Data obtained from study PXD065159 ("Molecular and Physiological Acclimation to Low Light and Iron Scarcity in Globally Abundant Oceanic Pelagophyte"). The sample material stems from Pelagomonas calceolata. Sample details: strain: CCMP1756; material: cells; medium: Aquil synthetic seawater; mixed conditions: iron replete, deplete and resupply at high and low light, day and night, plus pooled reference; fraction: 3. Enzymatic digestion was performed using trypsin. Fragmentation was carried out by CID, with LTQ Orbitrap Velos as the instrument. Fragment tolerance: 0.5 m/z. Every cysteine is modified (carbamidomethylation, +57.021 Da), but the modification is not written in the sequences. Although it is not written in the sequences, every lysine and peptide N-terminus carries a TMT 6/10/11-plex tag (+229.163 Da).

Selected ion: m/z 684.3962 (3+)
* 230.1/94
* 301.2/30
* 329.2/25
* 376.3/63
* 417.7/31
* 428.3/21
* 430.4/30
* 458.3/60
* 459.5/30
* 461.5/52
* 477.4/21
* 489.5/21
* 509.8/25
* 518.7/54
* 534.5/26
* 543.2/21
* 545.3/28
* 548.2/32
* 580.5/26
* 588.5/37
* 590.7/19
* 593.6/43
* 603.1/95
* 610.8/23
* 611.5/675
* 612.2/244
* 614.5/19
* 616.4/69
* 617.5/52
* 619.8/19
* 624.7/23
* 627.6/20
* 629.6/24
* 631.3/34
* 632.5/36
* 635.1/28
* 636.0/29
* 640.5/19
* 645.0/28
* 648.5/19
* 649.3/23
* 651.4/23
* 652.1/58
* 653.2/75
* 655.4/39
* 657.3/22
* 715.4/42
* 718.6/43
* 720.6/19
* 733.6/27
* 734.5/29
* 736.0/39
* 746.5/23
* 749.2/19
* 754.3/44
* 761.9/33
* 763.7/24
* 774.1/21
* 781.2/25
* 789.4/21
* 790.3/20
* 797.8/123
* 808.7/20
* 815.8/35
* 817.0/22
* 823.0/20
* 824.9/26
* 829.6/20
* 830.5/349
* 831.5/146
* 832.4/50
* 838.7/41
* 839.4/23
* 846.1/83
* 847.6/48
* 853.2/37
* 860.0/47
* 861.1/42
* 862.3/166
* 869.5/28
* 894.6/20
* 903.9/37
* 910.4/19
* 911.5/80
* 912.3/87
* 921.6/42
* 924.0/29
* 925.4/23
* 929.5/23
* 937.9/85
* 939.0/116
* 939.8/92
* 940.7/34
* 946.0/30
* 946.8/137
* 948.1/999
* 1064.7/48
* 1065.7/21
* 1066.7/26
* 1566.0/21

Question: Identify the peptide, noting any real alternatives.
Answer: VESAVDWNSTKK [0.99]

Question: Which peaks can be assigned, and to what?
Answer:
- 230.1: b2++
- 329.2: b1
- 376.3: y1
- 430.4: a2
- 458.3: b2
- 545.3: b3
- 611.5: y6++
- 616.4: b4
- 715.4: b5
- 718.6: y8++
- 733.6: y2
- 797.8: y10++
- 830.5: b6
- 831.5: b6 isotope
- 838.7: b11++
- 862.3: y11++
- 921.6: y4

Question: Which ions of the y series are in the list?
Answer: y1, y2, y4, y6, y8, y10 and y11.

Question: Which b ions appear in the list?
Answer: b1, b2, b3, b4, b5, b6 and b11.